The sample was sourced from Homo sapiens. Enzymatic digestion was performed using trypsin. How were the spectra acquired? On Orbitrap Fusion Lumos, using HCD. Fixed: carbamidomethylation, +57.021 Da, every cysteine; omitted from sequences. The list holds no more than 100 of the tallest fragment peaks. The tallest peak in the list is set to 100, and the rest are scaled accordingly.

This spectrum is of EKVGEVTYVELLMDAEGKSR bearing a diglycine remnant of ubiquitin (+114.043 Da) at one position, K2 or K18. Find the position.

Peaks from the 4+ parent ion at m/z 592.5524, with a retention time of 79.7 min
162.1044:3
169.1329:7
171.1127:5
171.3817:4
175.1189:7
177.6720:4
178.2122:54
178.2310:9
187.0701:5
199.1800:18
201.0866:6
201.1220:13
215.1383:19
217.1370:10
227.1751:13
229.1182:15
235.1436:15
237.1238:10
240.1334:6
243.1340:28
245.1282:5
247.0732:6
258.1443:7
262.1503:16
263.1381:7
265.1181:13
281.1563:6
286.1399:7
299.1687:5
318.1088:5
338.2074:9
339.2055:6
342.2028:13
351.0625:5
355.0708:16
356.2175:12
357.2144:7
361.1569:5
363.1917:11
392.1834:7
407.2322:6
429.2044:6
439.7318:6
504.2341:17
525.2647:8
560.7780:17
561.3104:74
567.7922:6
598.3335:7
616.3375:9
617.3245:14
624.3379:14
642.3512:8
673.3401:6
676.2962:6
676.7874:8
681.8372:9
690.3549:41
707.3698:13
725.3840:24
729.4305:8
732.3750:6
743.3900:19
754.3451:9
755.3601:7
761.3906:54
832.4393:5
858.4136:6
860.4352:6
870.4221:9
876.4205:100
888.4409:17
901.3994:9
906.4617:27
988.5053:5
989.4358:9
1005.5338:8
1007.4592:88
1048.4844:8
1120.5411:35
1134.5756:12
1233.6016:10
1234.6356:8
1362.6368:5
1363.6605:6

Compatible with y(4) at 561.3104, y(7) at 876.4205 and y(8) at 1007.4592: K18. Not compatible: K2. K18 carries the modification: EKVGEVTYVELLMDAEGK[GG]SR.

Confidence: almost certain, 99%
Fragment annotation: 175.1189 -> y(1), 187.0701 -> internal GE, 199.1800 -> internal LL-CO, 201.0866 -> internal AE, 201.1220 -> internal VT, 215.1383 -> internal EL-CO, 227.1751 -> internal LL, 229.1182 -> internal EV, 237.1238 -> internal TY-CO, 240.1334 -> b(2)-H2O, 243.1340 -> internal EL, 245.1282 -> y(2)-NH3, 247.0732 -> internal MD, 258.1443 -> b(2), 262.1503 -> y(2), 263.1381 -> b(5)-H2O²⁺, 265.1181 -> internal TY, 281.1563 -> y(4)²⁺, 286.1399 -> internal VGE, 338.2074 -> internal ELL-H2O, 339.2055 -> b(3)-H2O, 342.2028 -> internal VEL, 356.2175 -> internal ELL, 357.2144 -> b(3), 363.1917 -> b(7)-H2O²⁺, 392.1834 -> internal YVE, 504.2341 -> y(8)²⁺, 525.2647 -> b(5)-H2O, 560.7780 -> y(9)²⁺, 561.3104 -> y(4), 567.7922 -> b(10)²⁺, 617.3245 -> y(10)²⁺, 624.3379 -> b(11)²⁺, 642.3512 -> b(6), 681.8372 -> y(11)²⁺, 690.3549 -> y(5), 725.3840 -> b(7)-H2O, 743.3900 -> b(7), 761.3906 -> y(6), 858.4136 -> y(7)-H2O, 876.4205 -> y(7), 888.4409 -> b(8)-H2O, 906.4617 -> b(8), 988.5053 -> b(9)-NH3, 989.4358 -> y(8)-H2O, 1005.5338 -> b(9), 1007.4592 -> y(8), 1120.5411 -> y(9), 1134.5756 -> b(10), 1233.6016 -> y(10)